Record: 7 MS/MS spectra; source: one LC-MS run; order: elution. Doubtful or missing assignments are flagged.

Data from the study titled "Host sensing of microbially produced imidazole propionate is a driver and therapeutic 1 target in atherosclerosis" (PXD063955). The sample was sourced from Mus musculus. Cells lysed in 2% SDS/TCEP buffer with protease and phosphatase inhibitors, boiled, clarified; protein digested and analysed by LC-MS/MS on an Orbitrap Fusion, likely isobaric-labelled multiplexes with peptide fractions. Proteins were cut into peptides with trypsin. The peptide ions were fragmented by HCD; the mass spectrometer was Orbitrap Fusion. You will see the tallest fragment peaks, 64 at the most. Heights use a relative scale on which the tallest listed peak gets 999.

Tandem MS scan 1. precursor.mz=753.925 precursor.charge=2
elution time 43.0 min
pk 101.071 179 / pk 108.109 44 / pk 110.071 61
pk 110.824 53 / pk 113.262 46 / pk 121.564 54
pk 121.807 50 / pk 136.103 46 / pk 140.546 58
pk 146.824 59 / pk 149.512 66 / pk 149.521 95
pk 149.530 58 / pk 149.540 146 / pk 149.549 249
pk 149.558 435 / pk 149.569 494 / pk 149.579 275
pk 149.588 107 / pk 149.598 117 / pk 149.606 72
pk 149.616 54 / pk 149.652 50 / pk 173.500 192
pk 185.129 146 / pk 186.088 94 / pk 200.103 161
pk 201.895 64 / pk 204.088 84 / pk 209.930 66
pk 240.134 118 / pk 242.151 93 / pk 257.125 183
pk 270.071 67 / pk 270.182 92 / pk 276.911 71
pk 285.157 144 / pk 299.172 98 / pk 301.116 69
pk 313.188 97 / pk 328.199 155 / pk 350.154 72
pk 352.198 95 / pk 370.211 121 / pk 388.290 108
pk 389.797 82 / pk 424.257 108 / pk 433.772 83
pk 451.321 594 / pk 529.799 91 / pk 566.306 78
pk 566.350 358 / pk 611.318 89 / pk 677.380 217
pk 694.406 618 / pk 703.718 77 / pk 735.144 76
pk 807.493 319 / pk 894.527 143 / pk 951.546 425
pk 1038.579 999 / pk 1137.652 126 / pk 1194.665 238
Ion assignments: 451.321 y1; 566.350 y2; 694.406 y3; 807.493 y4; 894.527 y5; 951.546 y6; 1038.579 y7; 1137.652 y8; 1194.665 y9; 185.129 b2; 313.188 b3; 370.211 b4; 677.380 y3-NH3; 352.198 b4-H2O; 186.088 int(QG); 200.103 int(AQ); 242.151 int(IQ); 257.125 int(AQG); 285.157 int(QGV); 101.071 imm(Q)
Leading candidate: IAQGVSGSIQDK(+304.21) [firm, 99%]
Neutral mass: 1505.835 Da

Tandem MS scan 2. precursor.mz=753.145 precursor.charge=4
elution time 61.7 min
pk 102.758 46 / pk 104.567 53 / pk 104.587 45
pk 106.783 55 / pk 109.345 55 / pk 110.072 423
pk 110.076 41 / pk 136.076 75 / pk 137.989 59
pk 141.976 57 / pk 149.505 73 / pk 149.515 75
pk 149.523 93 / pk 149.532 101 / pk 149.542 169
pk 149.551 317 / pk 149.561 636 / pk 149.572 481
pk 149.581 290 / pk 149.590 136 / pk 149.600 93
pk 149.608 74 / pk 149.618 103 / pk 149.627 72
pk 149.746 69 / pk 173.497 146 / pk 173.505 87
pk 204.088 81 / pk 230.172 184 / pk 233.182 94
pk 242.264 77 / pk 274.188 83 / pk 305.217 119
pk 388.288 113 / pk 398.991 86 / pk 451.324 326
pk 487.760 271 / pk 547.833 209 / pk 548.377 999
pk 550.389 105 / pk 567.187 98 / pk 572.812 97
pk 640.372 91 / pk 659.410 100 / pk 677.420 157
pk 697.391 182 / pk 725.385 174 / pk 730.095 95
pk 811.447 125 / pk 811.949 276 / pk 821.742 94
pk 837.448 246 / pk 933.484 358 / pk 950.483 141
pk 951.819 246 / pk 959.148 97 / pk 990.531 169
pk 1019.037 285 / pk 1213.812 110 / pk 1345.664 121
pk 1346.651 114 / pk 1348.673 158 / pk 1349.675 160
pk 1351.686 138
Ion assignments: 451.324 y1; 548.377 y2; 677.420 y3; 837.448 y4; 487.760 y5 2+; 572.812 y7 2+; 547.833 b4 2+; 640.372 b6 2+; 697.391 b7 2+; 811.447 b9 2+; 933.484 b11 2+; 659.410 y3-H2O; 110.072 imm(H); 305.217 whole tag
Leading candidate: (+304.21)-QK(+304.21)NN(+0.98)GQNLDEDLGHC(+57.02)EPK(+304.21) [good, 85%]; or (+304.21)-QK(+304.21)N(+0.98)NGQNLDEDLGHC(+57.02)EPK(+304.21) [speculative, 10%]; or (+304.21)-Q(+0.98)K(+304.21)NNGQNLDEDLGHC(+57.02)EPK(+304.21) [speculative, 5%]
Too few site-determining ions to place the modification firmly.
Neutral mass: 3008.551 Da

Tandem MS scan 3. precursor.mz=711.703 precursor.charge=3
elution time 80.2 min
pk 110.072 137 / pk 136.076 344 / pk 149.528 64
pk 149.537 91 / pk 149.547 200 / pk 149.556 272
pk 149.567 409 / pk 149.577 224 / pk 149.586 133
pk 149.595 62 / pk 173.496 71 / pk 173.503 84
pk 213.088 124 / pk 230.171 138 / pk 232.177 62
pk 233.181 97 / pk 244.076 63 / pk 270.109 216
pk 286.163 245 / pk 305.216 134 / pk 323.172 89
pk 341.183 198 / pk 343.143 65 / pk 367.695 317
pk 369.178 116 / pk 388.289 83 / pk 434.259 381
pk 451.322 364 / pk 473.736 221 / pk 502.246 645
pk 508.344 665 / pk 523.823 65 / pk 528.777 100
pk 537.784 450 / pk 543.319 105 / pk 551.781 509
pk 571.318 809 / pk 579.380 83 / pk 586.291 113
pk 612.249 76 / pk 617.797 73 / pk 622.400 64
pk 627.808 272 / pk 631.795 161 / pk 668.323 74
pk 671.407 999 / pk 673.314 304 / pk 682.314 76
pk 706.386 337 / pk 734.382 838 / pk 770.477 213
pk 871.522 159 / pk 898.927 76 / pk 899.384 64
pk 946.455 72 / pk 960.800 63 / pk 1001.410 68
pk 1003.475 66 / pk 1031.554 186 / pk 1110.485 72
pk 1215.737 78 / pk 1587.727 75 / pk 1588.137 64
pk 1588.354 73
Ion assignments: 451.322 y1; 508.344 y2; 671.407 y3; 770.477 y4; 871.522 y5; 1031.554 y6; 434.259 b1; 571.318 b2; 286.163 b2 2+; 734.382 b3; 367.695 b3 2+; 946.455 b5; 473.736 b5 2+; 1003.475 b6; 502.246 b6 2+; 551.781 b7 2+; 631.795 b8 2+; 682.314 b9 2+; 673.314 b9-H2O 2+; 543.319 a2; 706.386 a3; 213.088 int(PN(+0.98)); 270.109 int(PN(+0.98)G); 369.178 int(PN(+0.98)GV); 110.072 imm(H); 136.076 imm(Y); 305.216 whole tag
Leading candidate: (+304.21)-EHYPN(+0.98)GVC(+57.02)TVYGK(+304.21) [good, 95%]
Neutral mass: 2132.087 Da

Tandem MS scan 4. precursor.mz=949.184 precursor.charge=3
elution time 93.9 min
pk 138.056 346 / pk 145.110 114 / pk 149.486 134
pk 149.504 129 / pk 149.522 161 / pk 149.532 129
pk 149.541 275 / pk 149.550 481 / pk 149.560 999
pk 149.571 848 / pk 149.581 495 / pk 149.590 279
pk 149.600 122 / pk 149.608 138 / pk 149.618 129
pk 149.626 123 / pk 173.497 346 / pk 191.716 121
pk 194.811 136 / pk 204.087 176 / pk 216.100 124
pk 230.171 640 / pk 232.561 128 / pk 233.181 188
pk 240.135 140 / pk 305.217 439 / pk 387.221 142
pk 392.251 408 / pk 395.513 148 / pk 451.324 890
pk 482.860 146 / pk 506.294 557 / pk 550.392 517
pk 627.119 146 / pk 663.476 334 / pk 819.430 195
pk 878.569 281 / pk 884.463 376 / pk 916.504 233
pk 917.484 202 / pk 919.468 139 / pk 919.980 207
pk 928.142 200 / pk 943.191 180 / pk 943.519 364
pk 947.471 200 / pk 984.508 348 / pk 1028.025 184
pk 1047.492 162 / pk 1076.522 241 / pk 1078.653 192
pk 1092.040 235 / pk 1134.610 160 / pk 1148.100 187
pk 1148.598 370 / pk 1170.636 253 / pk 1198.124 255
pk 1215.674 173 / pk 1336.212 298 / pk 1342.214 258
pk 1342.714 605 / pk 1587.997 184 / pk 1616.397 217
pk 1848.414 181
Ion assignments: 451.324 y1; 550.392 y2; 663.476 y3; 878.569 y5; 1078.653 y7; 392.251 b1; 506.294 b2; 819.430 b5; 947.471 b6; 1076.522 b7; 919.468 b11 2+; 1148.100 b15 2+; 943.191 parent-NH3 3+; 305.217 whole tag; 943.519 parent-NH3 3+ M+1; 1148.598 b15 2+ M+1
Leading candidate: (+304.21)-SNPSEQEEK(+304.21)EAESQLVK(+304.21) at M+1 [speculative, 15%]; or (+304.21)-SNPSEQ(+0.98)EEK(+304.21)EAESQLVK(+304.21) [speculative, 10%]
Deamidation and a 13C precursor both add about 1 Da.
Neutral mass: 2844.530 Da (M+1 peak)

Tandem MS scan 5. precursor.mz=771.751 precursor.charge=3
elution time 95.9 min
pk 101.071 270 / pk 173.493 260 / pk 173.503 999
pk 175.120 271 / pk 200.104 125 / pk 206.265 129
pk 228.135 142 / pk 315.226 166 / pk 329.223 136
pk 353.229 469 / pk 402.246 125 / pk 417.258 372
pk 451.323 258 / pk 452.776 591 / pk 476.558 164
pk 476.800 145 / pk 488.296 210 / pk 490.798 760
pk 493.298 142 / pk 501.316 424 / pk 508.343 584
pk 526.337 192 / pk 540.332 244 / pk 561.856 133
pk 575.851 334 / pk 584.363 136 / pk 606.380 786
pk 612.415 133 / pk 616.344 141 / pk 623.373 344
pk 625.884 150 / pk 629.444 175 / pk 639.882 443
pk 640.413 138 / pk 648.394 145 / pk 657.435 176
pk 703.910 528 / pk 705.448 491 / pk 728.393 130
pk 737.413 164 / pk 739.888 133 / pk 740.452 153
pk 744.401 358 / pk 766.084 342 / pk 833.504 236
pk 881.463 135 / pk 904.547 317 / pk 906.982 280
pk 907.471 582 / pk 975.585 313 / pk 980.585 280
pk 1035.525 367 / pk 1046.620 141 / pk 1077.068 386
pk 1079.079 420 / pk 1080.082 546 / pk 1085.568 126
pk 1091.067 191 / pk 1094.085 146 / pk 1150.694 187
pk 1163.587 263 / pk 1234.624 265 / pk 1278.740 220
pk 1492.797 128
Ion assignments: 451.323 y1; 508.343 y2; 623.373 y3; 737.413 y4; 881.463 y6; 493.298 b2; 606.380 b3; 705.448 b4; 833.504 b5; 904.547 b6; 975.585 b7; 1046.620 b8; 766.084 parent-NH3 3+; 200.104 int(AAG); 101.071 imm(Q)
Leading candidate: (+304.21)-TSIVQAAAGGGTGGGSNN(+0.98)GK(+304.21) [firm, 99%]
Neutral mass: 2312.231 Da

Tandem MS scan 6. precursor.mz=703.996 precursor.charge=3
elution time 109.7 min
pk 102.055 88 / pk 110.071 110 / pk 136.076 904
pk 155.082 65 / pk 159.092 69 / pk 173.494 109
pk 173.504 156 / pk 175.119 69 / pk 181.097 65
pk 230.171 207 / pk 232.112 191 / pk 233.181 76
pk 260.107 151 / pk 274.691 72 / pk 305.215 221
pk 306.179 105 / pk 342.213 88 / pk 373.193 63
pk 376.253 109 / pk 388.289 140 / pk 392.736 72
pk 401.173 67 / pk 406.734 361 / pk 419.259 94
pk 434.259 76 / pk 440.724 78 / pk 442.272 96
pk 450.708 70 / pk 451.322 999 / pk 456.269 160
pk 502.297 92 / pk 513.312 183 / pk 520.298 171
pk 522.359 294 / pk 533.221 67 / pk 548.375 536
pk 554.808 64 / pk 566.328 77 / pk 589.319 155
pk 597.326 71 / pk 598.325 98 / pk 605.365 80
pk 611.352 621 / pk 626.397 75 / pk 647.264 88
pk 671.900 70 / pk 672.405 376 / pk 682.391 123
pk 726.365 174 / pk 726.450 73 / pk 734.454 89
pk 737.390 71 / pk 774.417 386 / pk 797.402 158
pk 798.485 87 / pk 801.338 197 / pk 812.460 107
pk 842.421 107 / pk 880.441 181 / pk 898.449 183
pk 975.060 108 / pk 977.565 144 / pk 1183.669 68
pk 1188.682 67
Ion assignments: 451.322 y1; 611.352 y2; 306.179 y2 2+; 774.417 y3; 260.107 b2; 373.193 b3; 533.221 b4; 647.264 b6; 801.338 b8; 232.112 a2; 136.076 imm(Y); 305.215 whole tag
Leading candidate: C(+57.02)VIC(+57.02)GGPGVSDAYYC(+57.02)K(+304.21) [firm, 99%]
Neutral mass: 2108.966 Da

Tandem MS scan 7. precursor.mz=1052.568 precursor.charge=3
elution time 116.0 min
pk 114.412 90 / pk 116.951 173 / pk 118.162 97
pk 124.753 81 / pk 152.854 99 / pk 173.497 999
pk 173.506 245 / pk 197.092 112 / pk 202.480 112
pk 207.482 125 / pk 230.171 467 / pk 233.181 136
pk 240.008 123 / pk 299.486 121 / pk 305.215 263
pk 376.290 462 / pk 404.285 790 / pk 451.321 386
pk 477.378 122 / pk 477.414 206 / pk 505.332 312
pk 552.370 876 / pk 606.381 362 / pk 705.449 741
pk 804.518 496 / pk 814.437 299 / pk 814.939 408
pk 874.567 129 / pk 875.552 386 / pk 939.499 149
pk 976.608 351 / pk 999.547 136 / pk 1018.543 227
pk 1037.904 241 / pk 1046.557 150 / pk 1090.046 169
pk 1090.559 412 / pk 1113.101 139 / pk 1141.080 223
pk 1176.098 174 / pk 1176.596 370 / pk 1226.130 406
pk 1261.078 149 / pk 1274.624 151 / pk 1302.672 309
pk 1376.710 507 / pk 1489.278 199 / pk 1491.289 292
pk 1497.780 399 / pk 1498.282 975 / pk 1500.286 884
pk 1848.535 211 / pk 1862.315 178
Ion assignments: 451.321 y1; 552.370 y2; 1018.543 y6; 814.437 y11 2+; 1090.559 y17 2+; 1141.080 y18 2+; 1176.596 y19 2+; 1226.130 y20 2+; 1376.710 y23 2+; 404.285 b1; 505.332 b2; 606.381 b3; 705.449 b4; 804.518 b5; 875.552 b6; 976.608 b7; 1113.101 b19 2+; 1302.672 b22 2+; 376.290 a1; 1046.557 parent-H2O 3+; 305.215 whole tag; 814.939 y11 2+ M+1
Leading candidate: (+304.21)-VTTVVATPGQ(+0.98)GPDRPQEVSYTDTK(+304.21) [tentative, 60%]; or (+304.21)-VTTVVATPGQGPDRPQ(+0.98)EVSYTDTK(+304.21) [speculative, 20%]; or (+304.21)-VTTVVATPGQGPDRPQEVSYTDTK(+304.21) at M+1 [speculative, 10%]
Neutral mass: 3154.682 Da